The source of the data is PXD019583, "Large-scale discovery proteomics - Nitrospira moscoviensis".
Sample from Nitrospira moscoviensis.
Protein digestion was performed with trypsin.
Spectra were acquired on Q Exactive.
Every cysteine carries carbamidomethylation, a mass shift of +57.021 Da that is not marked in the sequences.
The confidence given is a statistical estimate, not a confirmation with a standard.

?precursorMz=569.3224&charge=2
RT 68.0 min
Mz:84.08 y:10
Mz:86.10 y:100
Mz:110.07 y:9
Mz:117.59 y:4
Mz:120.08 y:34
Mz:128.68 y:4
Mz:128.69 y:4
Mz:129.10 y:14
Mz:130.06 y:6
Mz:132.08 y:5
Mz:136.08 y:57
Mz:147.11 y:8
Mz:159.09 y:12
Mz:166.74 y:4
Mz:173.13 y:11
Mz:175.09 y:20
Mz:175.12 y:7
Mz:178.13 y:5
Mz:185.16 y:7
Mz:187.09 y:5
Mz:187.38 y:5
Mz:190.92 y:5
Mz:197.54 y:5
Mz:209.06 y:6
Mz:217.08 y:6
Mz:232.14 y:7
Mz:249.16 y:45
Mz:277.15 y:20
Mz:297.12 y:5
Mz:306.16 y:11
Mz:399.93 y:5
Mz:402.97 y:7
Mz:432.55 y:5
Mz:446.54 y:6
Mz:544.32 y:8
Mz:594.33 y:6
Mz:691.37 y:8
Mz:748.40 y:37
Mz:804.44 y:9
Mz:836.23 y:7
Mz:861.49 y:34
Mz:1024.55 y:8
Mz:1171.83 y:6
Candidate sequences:
#1 IYIGFNVVGR: 99%
Modifications: none | Chemical formula: C54H84N14O13 | Calculated monoisotopic mass: 1136.6342 Da | Share of listed intensity explained: 62% | Bond coverage: 6 of 9 | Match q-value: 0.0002 | Measured neutral mass: 1136.630 Da
Identified fragments: 86.10 (L/I immonium) | 136.08 (Y immonium) | 249.16 (a2) | 748.40 (y7) | 120.08 (F immonium) | 861.49 (y8) | 277.15 (b2) | 544.32 (y5) | 1024.55 (y9) | 232.14 (y2) | 175.12 (y1) | 594.33 (b5)